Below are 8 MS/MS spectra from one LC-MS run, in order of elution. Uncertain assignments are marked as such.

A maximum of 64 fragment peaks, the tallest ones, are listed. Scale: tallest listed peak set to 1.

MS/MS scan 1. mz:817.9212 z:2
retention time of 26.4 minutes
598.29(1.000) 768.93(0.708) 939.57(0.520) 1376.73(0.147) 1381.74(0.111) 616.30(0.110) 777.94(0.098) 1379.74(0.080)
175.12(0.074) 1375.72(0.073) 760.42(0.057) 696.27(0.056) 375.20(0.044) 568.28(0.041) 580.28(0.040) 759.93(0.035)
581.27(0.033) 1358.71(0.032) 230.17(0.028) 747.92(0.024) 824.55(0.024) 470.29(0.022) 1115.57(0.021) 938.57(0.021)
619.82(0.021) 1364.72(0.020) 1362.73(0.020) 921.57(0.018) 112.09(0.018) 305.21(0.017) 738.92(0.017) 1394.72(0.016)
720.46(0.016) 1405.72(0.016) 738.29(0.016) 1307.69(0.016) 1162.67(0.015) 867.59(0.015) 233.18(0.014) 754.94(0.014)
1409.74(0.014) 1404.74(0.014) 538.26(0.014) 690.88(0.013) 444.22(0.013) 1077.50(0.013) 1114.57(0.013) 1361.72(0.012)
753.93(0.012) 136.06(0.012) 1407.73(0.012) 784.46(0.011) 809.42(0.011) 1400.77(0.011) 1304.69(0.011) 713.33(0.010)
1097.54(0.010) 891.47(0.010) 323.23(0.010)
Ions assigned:
112.09 R-NH3 immonium
175.12 y1
305.21 intact tag
375.20 y3
444.22 y4-H3PO4
598.29 y6-H3PO4
696.27 y6
713.33 y7-H3PO4
768.93 prec-H3PO4 2+
824.55 b2
921.57 b3-H2O
939.57 b3
1162.67 b6-H3PO4
Putative peptide: (tmtpro)-SK(tmtpro)DPGS(ph)AER (99%)
Calculated mass: 1633.8322 Da

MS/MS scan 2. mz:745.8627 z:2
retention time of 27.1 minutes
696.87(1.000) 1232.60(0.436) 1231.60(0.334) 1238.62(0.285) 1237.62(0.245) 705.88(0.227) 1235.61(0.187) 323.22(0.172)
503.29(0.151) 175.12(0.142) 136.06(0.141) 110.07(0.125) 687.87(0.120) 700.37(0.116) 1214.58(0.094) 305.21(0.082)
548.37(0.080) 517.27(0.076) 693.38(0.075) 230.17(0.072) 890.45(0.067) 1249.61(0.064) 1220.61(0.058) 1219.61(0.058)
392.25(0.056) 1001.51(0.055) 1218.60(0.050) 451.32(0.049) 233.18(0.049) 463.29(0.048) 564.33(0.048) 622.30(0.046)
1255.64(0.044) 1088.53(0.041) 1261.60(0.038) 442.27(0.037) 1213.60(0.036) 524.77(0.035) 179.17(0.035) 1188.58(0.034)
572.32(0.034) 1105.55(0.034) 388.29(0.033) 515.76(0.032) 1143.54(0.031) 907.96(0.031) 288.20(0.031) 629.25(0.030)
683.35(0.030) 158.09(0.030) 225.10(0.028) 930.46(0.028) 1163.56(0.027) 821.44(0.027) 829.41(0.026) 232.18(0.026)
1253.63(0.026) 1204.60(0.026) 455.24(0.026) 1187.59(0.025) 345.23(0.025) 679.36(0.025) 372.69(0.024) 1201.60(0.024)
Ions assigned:
158.09 y1-NH3
175.12 y1
288.20 y2
305.21 intact tag
345.23 y3
392.25 b1
463.29 b2
503.29 y5
564.33 b3
572.32 y6-H3PO4
693.38 b4
696.87 prec-H3PO4 2+
700.37 y7-H3PO4
821.44 b5
829.41 y8-H3PO4
890.45 b6-H3PO4
930.46 y9-H3PO4
1001.51 y10-H3PO4
1105.55 b9-H3PO4
Putative peptide: (tmtpro)-SATEQS(ph)GTGIR (98%)
Calculated mass: 1489.7098 Da

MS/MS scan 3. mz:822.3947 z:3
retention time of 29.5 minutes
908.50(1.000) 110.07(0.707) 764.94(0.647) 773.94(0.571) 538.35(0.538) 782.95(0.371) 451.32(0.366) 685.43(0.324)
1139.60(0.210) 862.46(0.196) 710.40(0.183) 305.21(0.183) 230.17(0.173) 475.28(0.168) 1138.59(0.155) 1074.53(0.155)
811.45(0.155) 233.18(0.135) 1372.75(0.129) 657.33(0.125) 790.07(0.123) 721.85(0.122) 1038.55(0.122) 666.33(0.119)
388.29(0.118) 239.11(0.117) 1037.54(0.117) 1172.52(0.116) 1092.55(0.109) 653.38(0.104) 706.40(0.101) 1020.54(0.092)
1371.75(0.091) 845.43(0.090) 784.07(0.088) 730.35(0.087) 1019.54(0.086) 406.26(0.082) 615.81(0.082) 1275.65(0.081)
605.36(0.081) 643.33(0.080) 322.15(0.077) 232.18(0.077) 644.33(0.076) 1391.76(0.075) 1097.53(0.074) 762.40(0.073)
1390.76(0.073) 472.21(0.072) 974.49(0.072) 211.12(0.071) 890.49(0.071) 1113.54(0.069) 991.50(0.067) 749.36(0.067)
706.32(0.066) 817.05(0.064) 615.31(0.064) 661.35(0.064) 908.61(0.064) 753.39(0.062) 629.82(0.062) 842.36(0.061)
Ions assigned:
110.07 H immonium
211.12 TH-CO internal
239.11 TH internal
305.21 intact tag
406.26 b1
451.32 y1
475.28 b2-H3PO4
538.35 y2
615.31 b9-H3PO4 2+
615.81 b9-H3PO4 2+ isotope
653.38 y3
661.35 b4-H3PO4
710.40 y4
730.35 b11-H3PO4 2+
762.40 b5-H3PO4
811.45 y5
842.36 b5-H2O
890.49 y6-H2O
908.50 y6
991.50 b7-H3PO4
1019.54 y7-H2O
1020.54 y7-H2O isotope
1037.54 y7
1038.55 y7 isotope
1092.55 b8-H3PO4
1138.59 y8
1139.60 y8 isotope
1172.52 b8-H2O
1275.65 y9
Putative peptide: (tmtpro)-TS(ph)GETTQTHTEPTGDSK(tmtpro) (95%)
Calculated mass: 2464.1616 Da

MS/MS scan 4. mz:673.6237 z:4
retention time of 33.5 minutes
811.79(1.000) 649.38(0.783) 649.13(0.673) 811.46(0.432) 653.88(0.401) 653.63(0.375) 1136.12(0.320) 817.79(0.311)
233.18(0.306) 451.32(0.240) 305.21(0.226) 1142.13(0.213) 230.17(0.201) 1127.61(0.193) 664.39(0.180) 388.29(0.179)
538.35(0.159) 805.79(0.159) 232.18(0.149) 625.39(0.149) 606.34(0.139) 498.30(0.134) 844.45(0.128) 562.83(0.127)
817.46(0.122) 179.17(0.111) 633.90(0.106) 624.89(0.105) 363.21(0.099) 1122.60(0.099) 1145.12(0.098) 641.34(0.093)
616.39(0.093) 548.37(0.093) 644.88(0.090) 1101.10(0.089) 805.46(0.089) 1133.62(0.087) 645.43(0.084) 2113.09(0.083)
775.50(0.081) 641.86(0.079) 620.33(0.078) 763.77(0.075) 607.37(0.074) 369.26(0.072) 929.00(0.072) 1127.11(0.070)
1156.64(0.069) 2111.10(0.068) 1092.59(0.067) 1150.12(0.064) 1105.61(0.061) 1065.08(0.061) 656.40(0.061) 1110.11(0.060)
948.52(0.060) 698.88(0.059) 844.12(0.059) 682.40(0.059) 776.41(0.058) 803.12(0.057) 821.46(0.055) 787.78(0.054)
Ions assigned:
305.21 intact tag
369.26 b1 2+
451.32 y1
498.30 b3 2+
538.35 y2
562.83 b4 2+
606.34 b5 2+
607.37 y3-H2O
625.39 y3
641.86 b6 2+
649.13 prec-H3PO4 4+
649.38 prec-H3PO4 4+ isotope
656.40 y8-H3PO4 2+
664.39 y4-H2O
682.40 y4
698.88 b8 2+
929.00 y13-H3PO4 2+
Putative peptide: (tmtpro)-K(tmtpro)EEESAGGT(ph)K(tmtpro)GSSK(tmtpro) (75%) / (tmtpro)-K(tmtpro)EEESAGGTK(tmtpro)GS(ph)SK(tmtpro) (20%)
The site of the modification is ambiguous.

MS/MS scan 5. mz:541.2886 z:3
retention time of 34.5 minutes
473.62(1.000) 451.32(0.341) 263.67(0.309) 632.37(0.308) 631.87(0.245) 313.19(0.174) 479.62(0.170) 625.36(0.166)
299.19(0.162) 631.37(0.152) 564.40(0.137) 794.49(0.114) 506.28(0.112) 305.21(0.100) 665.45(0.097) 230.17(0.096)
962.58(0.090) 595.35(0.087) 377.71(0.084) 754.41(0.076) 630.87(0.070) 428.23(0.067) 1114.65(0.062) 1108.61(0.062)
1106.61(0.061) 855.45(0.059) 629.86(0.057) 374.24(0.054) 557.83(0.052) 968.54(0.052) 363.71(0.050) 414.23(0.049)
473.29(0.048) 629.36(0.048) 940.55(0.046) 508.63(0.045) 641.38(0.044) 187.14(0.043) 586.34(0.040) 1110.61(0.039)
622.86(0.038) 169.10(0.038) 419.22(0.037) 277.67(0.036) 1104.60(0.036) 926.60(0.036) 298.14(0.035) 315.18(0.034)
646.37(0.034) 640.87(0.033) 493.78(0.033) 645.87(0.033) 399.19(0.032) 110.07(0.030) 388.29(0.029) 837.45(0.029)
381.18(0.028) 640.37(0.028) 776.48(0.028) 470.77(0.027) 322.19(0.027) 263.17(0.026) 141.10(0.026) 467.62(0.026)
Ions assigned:
305.21 intact tag
363.71 y3 2+
419.22 y4-H2O 2+
428.23 y4 2+
451.32 y1
508.63 prec-H3PO4 3+
837.45 y4-H2O
855.45 y4
968.54 y5
Putative peptide: (tmtpro)-APT(ph)IEQM(ox)K(tmtpro) (90%)
Calculated mass: 1620.8443 Da

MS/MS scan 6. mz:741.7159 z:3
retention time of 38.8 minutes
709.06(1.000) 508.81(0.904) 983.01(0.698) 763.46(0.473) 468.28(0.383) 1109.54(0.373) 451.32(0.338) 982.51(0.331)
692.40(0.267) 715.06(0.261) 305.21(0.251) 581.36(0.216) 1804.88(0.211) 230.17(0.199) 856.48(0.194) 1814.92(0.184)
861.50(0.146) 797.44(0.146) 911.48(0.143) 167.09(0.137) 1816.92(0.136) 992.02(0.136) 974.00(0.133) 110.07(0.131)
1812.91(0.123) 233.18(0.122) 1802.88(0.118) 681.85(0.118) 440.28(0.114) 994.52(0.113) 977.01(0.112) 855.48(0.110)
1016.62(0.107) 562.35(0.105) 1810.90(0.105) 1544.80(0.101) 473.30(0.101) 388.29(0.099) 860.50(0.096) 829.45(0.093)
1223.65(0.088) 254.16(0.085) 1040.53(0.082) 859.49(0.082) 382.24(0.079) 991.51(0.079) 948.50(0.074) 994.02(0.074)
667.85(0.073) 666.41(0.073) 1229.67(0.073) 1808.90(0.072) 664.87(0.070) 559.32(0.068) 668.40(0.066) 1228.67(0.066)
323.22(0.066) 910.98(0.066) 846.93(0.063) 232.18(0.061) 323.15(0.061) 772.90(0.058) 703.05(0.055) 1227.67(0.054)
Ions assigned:
254.16 PR internal
305.21 intact tag
382.24 y4 2+
440.28 a1
451.32 y1
468.28 b1
508.81 y6 2+
562.35 y2-NH3
581.36 b2
664.87 y9-H3PO4 2+
666.41 y3
681.85 b9-H3PO4 2+
709.06 prec-H3PO4 3+
763.46 y4
772.90 y11-H3PO4 2+
797.44 b4
829.45 y12-H3PO4 2+
911.48 b5
1016.62 y6
1040.53 b6
1109.54 b7-H3PO4
1544.80 y11-H3PO4
Putative peptide: (tmtpro)-YISENES(ph)PRPSQK(tmtpro) (99%)
Calculated mass: 2222.1230 Da

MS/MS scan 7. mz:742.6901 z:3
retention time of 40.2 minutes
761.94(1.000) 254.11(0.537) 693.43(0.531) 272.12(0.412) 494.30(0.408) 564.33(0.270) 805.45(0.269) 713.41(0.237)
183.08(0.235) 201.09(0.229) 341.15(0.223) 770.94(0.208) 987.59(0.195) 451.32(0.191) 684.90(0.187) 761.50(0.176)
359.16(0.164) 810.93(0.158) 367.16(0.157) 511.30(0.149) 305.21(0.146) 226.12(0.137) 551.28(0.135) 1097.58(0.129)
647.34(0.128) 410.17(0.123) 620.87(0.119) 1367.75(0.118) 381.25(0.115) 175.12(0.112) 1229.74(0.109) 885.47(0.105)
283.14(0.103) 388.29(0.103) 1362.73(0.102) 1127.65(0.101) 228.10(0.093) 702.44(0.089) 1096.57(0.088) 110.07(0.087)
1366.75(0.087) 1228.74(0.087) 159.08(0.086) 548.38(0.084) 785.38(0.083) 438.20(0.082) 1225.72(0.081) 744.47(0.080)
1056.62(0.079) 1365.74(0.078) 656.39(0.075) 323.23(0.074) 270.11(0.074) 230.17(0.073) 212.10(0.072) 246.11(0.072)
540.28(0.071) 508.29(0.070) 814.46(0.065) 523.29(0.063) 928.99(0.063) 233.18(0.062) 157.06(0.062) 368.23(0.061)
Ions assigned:
159.08 SA internal
183.08 b2-H2O
201.09 b2
212.10 PGG internal
228.10 SAS-H2O internal
246.11 SAS internal
254.11 b3-H2O
272.12 b3
283.14 PGGA internal
305.21 intact tag
341.15 b4-H2O
359.16 b4
381.25 y4 2+
451.32 y1
494.30 y6 2+
564.33 y8-H3PO4 2+
620.87 y9-H3PO4 2+
656.39 y10-H3PO4 2+
684.90 y11-H3PO4 2+
713.41 y12-H3PO4 2+
744.47 y4-NH3
761.50 y4
761.94 y13-H3PO4 2+
805.45 y14-H3PO4 2+
810.93 y13 2+
885.47 y15-H3PO4 2+
928.99 y16-H3PO4 2+
987.59 y6
1056.62 y7-H3PO4
1127.65 y8-H3PO4
Putative peptide: (ac)-ASASC(cam)SPGGALAS(ph)PEPGRK(tmtpro) (99%)
Calculated mass: 2225.0472 Da

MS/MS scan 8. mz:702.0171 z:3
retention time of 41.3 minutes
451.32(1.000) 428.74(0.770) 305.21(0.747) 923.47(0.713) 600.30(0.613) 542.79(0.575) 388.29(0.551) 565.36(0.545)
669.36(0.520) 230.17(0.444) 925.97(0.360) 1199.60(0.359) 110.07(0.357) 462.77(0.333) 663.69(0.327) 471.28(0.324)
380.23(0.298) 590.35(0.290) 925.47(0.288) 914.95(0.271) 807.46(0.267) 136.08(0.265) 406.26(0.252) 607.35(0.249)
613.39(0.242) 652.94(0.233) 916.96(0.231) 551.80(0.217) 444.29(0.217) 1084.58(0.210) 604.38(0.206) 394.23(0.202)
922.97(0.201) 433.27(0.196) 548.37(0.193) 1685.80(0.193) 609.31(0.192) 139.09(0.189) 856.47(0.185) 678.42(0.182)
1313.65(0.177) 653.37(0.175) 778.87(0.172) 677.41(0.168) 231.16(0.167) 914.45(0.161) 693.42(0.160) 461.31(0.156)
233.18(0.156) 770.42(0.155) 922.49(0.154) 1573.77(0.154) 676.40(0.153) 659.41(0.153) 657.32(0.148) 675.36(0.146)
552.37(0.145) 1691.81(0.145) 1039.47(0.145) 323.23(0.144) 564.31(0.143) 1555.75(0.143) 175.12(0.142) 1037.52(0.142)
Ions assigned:
136.08 Y immonium
231.16 b1 2+
305.21 intact tag
394.23 b3 2+
428.74 b4-H3PO4 2+
451.32 y1
461.31 b1
542.79 b6-H3PO4 2+
565.36 y2
600.30 b7-H3PO4 2+
607.35 b2-NH3
657.32 b8-H3PO4 2+
669.36 prec-H3PO4 3+
676.40 y3-NH3
693.42 y3
770.42 b3-NH3
807.46 y4
856.47 b4-H3PO4
922.49 y5
1037.52 y6
1084.58 b6-H3PO4
1199.60 b7-H3PO4
1313.65 b8-H3PO4
1555.75 b10-H3PO4
Putative peptide: (tmtpro)-RYYS(ph)IDDNQNK(tmtpro) (99%)
Calculated mass: 2103.0283 Da

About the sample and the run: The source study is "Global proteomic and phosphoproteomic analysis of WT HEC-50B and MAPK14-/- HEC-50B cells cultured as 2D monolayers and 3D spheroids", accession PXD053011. The sample was prepared from Homo sapiens. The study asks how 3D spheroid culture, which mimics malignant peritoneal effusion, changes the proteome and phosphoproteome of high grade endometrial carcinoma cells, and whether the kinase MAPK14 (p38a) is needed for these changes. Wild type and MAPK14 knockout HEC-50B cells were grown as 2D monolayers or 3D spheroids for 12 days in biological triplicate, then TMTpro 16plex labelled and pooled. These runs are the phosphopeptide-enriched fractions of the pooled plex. Protease used: trypsin. Spectra were recorded on Orbitrap Exploris 480 using HCD fragmentation.